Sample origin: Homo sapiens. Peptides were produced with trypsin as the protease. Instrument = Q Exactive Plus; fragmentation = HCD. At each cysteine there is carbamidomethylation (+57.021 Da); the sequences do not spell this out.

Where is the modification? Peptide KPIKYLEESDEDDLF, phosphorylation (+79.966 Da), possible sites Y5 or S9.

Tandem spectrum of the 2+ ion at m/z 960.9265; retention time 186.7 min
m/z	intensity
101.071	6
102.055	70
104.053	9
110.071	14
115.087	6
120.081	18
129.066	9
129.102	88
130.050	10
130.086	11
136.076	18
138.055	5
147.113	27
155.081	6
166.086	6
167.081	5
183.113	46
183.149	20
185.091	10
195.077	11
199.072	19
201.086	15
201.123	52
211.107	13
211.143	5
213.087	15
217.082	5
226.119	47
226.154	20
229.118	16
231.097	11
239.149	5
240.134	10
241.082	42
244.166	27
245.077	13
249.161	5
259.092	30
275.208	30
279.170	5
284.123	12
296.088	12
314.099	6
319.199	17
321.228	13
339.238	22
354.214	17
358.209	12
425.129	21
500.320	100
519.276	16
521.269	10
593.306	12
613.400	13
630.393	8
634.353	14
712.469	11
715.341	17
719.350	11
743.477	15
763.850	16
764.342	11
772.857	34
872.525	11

With the modification on S9 there is a fit to b5 at 630.393, b6 at 743.477 and b7 at 872.525; with it on Y5 there is not. S9 is the modified position, so the peptide reads KPIKYLEES(+79.97)DEDDLF.

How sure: secure, 99%
Fragment annotation:
* 166.086 = y1
* 279.170 = y2
* 226.154 = b2
* 339.238 = b3
* 630.393 = b5
* 743.477 = b6
* 872.525 = b7
* 764.342 = b12++
* 321.228 = b3-H2O
* 593.306 = b10-H3PO4++
* 715.341 = b12-H3PO4++
* 772.857 = b13-H3PO4++
* 102.055 = immonium E
* 120.081 = immonium F
* 136.076 = immonium Y